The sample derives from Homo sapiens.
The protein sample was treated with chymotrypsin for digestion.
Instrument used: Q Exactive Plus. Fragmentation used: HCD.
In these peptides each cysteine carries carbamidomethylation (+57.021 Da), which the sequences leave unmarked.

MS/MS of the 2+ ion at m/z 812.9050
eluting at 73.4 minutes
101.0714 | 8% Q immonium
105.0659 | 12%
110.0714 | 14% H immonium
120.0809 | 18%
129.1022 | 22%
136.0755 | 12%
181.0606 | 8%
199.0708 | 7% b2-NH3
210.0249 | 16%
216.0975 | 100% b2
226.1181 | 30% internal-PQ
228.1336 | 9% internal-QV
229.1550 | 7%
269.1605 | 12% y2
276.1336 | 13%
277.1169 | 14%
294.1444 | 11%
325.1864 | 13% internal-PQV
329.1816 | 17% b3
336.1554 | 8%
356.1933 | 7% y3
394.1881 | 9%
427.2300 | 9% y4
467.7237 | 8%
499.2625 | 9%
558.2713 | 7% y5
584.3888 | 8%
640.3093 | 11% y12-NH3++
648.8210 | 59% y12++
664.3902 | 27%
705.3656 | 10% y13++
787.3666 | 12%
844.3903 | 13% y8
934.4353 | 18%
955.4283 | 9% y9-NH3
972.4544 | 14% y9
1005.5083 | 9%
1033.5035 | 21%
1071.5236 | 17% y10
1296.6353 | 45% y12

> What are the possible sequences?
SQLPQVQNTAMASHL
Probability: 0.99

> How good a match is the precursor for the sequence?
The theoretical m/z is 812.9092, which gives an error of -5.2 ppm.

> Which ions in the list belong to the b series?
b2 and b3.

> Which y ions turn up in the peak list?
y2, y3, y4, y5, y8, y9, y10, y12 and y13.

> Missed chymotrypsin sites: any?
No site was missed.